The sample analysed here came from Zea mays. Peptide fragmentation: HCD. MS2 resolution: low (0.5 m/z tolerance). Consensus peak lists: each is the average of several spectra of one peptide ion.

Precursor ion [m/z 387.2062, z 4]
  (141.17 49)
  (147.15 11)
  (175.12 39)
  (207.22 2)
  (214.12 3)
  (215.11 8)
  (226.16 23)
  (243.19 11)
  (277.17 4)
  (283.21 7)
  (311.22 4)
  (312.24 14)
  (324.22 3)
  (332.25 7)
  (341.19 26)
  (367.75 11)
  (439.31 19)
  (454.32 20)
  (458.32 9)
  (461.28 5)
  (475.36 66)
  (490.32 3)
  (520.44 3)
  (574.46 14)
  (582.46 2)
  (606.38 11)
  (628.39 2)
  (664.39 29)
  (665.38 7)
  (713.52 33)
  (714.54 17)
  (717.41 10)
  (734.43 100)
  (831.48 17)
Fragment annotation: [(175.12, "y1"), (226.16, "b3-NH3"), (243.19, "b3"), (312.24, "y2"), (332.25, "y5^2+"), (367.75, "y6^2+"), (454.32, "y12^3+"), (458.32, "y3-NH3 or b13^3+"), (475.36, "y3"), (574.46, "a6"), (606.38, "y4"), (717.41, "y6-NH3"), (734.43, "y6"), (831.48, "y7")]
Peptide call: KGGM(ox)IVLPAGMYHR (0.99)
Calculated monoisotopic mass: 1544.7956 Da | Intensity explained: 60% | Order not fixed by the main ion series: K1-G2, M4-L7